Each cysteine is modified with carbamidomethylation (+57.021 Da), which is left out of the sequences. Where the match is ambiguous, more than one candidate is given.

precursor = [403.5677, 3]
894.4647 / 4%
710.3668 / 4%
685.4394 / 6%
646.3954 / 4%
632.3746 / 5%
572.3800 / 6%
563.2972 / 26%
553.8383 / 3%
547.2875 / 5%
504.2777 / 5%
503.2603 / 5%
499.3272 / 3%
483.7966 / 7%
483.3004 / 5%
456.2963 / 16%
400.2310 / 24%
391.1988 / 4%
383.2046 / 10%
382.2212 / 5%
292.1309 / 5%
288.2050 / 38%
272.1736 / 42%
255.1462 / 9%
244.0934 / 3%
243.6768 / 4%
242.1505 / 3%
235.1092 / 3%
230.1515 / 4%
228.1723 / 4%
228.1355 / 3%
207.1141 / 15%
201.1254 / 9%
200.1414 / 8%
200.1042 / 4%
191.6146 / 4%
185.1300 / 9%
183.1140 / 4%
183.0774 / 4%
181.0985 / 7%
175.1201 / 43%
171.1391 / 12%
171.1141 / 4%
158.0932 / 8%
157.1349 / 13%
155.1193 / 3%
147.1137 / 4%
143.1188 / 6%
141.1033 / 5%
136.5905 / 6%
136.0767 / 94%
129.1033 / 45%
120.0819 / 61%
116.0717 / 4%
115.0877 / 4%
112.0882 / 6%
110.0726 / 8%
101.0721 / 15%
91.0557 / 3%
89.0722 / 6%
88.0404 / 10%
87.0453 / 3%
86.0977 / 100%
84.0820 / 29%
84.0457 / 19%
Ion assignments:
175.1201 → y(1)
272.1736 → y(2)
136.5905 → y(2)++
400.2310 → y(3)
563.2972 → y(4)
710.3668 → y(5)
228.1723 → b(2)
499.3272 → b(5)
646.3954 → b(6)
158.0932 → y(1)-NH3
255.1462 → y(2)-NH3
382.2212 → y(3)-H2O
383.2046 → y(3)-NH3
141.1033 → b(3)-H2O++
157.1349 → AL-CO internal
183.1140 → LS-H2O internal
185.1300 → AL internal
200.1414 → KA internal
201.1254 → LS internal
207.1141 → SF-CO internal
235.1092 → SF internal
292.1309 → YQ internal
84.0457 → imm. Q-NH3
84.0820 → imm. K-NH3
86.0977 → imm. L/I
101.0721 → imm. Q
112.0882 → imm. R-NH3
120.0819 → imm. F
136.0767 → imm. Y
Peptide candidates:
  VKALSFYQPR, probability 98%
PTMs: none; Formula: C57H89N15O14; Calculated mass: 1207.6713 Da; Matched intensity: 69%; Bond coverage: 6 of 9; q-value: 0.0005; Source protein: Pregnancy zone protein (Pzp, Q61838); Location: 1204-1213; Measured neutral mass: 1207.681 Da; Residues the ladder does not order: V1-K2, A3-S5

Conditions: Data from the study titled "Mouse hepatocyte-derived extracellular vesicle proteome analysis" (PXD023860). Biological source: Mus musculus. Experimental condition: strain: AML12; material: extracellular vesicles from hepatocyte conditioned medium; genotype: wild type; medium: serum-free medium; time: 48 h conditioning; extract: ultracentrifugation EV pellet. Digested with trypsin. Measured on Q Exactive.